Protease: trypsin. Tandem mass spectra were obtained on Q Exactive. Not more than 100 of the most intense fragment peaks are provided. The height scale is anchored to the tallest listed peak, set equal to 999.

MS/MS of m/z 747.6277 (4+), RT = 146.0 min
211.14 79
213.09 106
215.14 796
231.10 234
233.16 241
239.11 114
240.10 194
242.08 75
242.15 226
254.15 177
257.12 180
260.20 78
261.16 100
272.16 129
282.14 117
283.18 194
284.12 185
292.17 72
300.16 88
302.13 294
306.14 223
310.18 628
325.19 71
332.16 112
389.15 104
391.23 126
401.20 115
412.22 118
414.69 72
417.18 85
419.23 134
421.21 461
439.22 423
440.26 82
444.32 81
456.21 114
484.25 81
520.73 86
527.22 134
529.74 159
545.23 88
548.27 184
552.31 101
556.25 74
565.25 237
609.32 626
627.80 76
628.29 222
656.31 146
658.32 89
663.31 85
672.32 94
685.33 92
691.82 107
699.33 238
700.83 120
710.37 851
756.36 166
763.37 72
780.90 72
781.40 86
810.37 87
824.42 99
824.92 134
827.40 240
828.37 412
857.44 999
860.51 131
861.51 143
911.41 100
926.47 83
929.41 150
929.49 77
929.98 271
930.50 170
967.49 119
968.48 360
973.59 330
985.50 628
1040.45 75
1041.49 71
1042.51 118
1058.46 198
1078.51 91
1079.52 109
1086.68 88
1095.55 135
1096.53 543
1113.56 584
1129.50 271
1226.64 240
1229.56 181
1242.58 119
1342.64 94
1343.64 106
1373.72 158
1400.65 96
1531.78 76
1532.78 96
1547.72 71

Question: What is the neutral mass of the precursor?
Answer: That works out to 2986.482 Da: (m/z − 1.00728) × 4.

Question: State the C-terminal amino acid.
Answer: K, lysine.

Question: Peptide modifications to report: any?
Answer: No, nothing to report.

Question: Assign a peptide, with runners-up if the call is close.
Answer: LTPGKESEAETEALSAFIQQFTGIEYK
Chance of being right: 0.99
Runners-up: none in contention

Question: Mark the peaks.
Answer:
m/z 213.09: int. ET-H2O
m/z 215.14: b2
m/z 231.10: int. ET
m/z 233.16: int. FI-CO
m/z 242.15: int. IQ
m/z 254.15: int. ALS-H2O
m/z 257.12: int. QQ
m/z 261.16: int. FI
m/z 272.16: int. ALS
m/z 282.14: int. GIE-H2O
m/z 283.18: int. PGK
m/z 284.12: int. AET-H2O
m/z 292.17: y2-H2O
m/z 300.16: int. GIE
m/z 302.13: int. AET
m/z 306.14: int. SAF
m/z 310.18: y2
m/z 401.20: int. EALS
m/z 412.22: int. PGKE
m/z 419.23: int. LSAF
m/z 421.21: y3-H2O
m/z 439.22: y3
m/z 484.25: y8-H2O^2
m/z 548.27: y9-H2O^2
m/z 552.31: y4
m/z 609.32: y5
m/z 627.80: b12-H2O^2
m/z 628.29: b12-NH3^2
m/z 663.31: b13-H2O^2
m/z 672.32: b13^2
m/z 710.37: y6
m/z 763.37: b15-H2O^2
m/z 824.42: b8-H2O
m/z 857.44: y7
m/z 967.49: y8-H2O
m/z 968.48: y8-NH3
m/z 985.50: y8
m/z 1042.51: b10
m/z 1095.55: y9-H2O
m/z 1096.53: y9-NH3
m/z 1113.56: y9
m/z 1226.64: y10
m/z 1343.64: b13
m/z 1373.72: y11
m/z 1531.78: y13
m/z 1532.78: y13 isotope

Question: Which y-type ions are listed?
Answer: y2, y3, y4, y5, y6, y7, y8, y9, y10, y11 and y13.

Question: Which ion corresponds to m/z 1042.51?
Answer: m/z 1042.51 corresponds to b10, i.e. the first 10 residues (LTPGKESEAE), charge 1+.

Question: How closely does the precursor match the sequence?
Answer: Calculated m/z: 747.6276; error: +0.2 ppm.

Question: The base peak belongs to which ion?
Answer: The ion observed at m/z 857.44 is y7. It represents the last 7 residues (FTGIEYK), charge 1+.